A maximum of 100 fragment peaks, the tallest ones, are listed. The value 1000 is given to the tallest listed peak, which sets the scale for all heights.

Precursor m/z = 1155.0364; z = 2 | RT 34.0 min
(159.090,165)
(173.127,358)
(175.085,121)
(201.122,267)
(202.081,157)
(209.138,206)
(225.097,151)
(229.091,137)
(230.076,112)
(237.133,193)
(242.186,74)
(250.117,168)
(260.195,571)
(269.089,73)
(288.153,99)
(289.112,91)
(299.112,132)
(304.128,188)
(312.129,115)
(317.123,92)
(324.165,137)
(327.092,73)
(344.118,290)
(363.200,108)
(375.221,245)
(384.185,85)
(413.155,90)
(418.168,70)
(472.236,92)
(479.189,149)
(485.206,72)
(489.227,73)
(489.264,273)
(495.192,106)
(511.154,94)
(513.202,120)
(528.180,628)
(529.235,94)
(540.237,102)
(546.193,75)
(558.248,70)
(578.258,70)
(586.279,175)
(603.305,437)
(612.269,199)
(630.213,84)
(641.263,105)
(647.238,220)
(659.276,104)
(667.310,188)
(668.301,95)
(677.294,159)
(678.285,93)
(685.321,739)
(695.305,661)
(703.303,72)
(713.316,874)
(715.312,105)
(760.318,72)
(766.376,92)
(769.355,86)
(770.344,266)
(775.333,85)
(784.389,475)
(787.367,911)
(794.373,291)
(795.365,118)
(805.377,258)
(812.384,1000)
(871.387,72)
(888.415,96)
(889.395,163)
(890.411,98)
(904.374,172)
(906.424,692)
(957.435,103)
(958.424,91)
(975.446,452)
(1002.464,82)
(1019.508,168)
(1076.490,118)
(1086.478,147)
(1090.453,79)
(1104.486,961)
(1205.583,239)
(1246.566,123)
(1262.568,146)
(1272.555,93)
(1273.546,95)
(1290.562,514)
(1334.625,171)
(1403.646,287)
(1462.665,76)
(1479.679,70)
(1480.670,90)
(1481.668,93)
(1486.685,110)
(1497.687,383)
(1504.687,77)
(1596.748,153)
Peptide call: SLSNSSHVYEWITW[Oxidation]NNDLK - 0.75; else other - 0.25
Precursor neutral mass: 2308.058 Da
Ions assigned:
- 812.384: b8
- 1104.486: b10
- 787.367: y6-H2O
- 713.316: b7
- 685.321: a7
- 906.424: y7
- 695.305: b7-H2O
- 260.195: y2
- 1290.562: b11
- 784.389: a8
- 975.446: b9
- 603.305: y5
- 1497.687: y11
- 173.127: a2
- 794.373: b8-H2O
- 344.118: internal NND
- 1403.646: b12
- 489.264: y4
- 201.122: b2
- 805.377: y6
- 375.221: y3
- 1205.583: y9
- 209.138: internal HV-CO
- 237.133: internal HV
- 304.128: internal TW[Oxidation]
- 586.279: y5-NH3
- 1334.625: y10
- 1019.508: y8
- 159.090: immonium W
- 889.395: y7-NH3
- 202.081: internal SN
- 1596.748: y12
- 225.097: internal SH
- 479.189: internal YEW
- 1086.478: b10-H2O
- 1262.568: a11
- 324.165: internal SHV
- 229.091: internal NN
- 1076.490: a10
- 312.129: internal SSH
- 230.076: internal ND
- 1486.685: b13-H2O
- 957.435: b9-H2O
- 288.153: b3
- 888.415: y7-H2O
- 1273.546: b11-NH3
- 529.235: internal HVYE
- 1272.555: b11-H2O
- 1481.668: y11-NH3 isotope
- 317.123: internal W[Oxidation]N
- 472.236: y4-NH3
- 289.112: internal SNS
- 958.424: b9-NH3
- 1480.670: y11-NH3
- 384.185: b4-H2O
- 1002.464: y16-H2O²⁺
- 1504.687: b13
- 546.193: internal W[Oxidation]NND
- 242.186: y2-H2O
- 489.227: b5
- 578.258: internal VYEW
- 418.168: internal TW[Oxidation]N
- 558.248: b6-H2O
- 1479.679: y11-H2O

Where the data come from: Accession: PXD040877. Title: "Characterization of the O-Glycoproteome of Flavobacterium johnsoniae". Organism(s): Flavobacterium johnsoniae UW101. The sample: strain: UW101; material: soluble fraction; extract: SDS-PAGE gel bands, trypsin digest. Proteolysis was carried out with trypsin. The spectra were recorded on Orbitrap Fusion Lumos.